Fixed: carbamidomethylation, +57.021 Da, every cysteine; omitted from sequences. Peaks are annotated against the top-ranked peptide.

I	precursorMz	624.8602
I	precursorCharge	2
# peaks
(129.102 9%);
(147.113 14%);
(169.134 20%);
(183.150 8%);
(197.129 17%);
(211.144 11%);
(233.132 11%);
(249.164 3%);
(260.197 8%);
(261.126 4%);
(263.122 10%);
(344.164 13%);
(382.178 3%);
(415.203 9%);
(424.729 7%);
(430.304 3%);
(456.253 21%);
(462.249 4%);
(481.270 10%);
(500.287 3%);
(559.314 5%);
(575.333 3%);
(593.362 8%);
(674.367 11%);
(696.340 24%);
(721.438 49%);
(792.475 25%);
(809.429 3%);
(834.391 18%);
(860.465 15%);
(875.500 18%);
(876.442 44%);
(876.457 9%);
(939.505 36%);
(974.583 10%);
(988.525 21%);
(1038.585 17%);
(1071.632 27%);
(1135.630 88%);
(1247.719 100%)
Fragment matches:
m/z 147.113: y1
m/z 260.197: y2
m/z 430.304: y4
m/z 721.438: y7
m/z 792.475: y8
m/z 939.505: y9
m/z 1038.585: y10
m/z 1135.630: y11
m/z 211.144: b2
m/z 876.442: b9
m/z 129.102: y1-H2O
m/z 974.583: y10-CH4SO
m/z 1071.632: y11-CH4SO
m/z 183.150: a2
m/z 169.134: PV-CO internal
m/z 197.129: PV internal
m/z 344.164: PVM(+15.99) internal
m/z 415.203: PVM(+15.99)A internal
m/z 462.249: PGHGI internal
m/z 575.333: PGHGII internal
Best hit: IPVM(+15.99)APGHGIIK
How sure: firm
Also possible: n/a
PTMs: oxidation on M4
Formula: C57H97N15O14S
Monoisotopic mass: 1247.7060 Da
Error: -0.1 ppm
Cleavages seen: 9 of 11
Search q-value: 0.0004
Protein match: Dihydrolipoyllysine-residue succinyltransferase component of 2-oxoglutarate dehydrogenase complex, mitochondrial (LOC113492358, A0A7E5VBH2)
Measured neutral mass: 1247.706 Da
Residues whose order the peaks leave open: P6-H8

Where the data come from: Species in the dataset: Spodoptera frugiperda and Trichoplusia ni. Sample details: strain: High Five; material: cells; extract: tryptic peptides, high pH reversed-phase prefractionated; method: MaxQuant Andromeda peak list, HCD FTMS. Protein cleavage by trypsin. Processing: isotope clusters collapsed and converted to charge 1; other peaks left as measured.